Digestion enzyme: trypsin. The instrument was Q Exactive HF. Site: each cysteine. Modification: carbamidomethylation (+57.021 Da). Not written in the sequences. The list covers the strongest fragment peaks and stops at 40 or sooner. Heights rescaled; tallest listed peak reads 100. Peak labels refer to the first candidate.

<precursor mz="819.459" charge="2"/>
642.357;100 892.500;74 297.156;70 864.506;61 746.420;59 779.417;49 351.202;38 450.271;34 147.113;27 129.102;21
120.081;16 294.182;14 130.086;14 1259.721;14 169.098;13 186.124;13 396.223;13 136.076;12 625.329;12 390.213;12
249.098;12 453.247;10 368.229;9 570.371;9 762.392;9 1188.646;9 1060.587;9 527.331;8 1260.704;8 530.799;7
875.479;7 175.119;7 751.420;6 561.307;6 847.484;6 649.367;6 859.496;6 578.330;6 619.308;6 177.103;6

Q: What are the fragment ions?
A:
* 147.113 = y(1)
* 294.182 = y(2)
* 351.202 = y(3)
* 450.271 = y(4)
* 578.330 = y(5)
* 649.367 = y(6)
* 746.420 = y(7)
* 859.496 = y(8)
* 527.331 = b(5)
* 642.357 = b(6)
* 779.417 = b(7)
* 390.213 = b(7)++
* 892.500 = b(8)
* 1060.587 = b(10)
* 530.799 = b(10)++
* 1188.646 = b(11)
* 129.102 = y(1)-H2O
* 130.086 = y(1)-NH3
* 561.307 = y(5)-NH3
* 625.329 = b(6)-NH3
* 762.392 = b(7)-NH3
* 875.479 = b(8)-NH3
* 751.420 = a(7)
* 864.506 = a(8)
* 169.098 = internal PA
* 297.156 = internal PAQ
* 396.223 = internal PAQV
* 453.247 = internal PAQVG
* 120.081 = immonium F

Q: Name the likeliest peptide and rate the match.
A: RGTVIDHIPAQVGFK, 99%

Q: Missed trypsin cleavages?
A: 1; cleavage was missed after R1.

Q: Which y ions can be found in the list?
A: y1, y2, y3, y4, y5, y6, y7 and y8.

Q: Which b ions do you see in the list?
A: b5, b6, b7, b8, b10 and b11.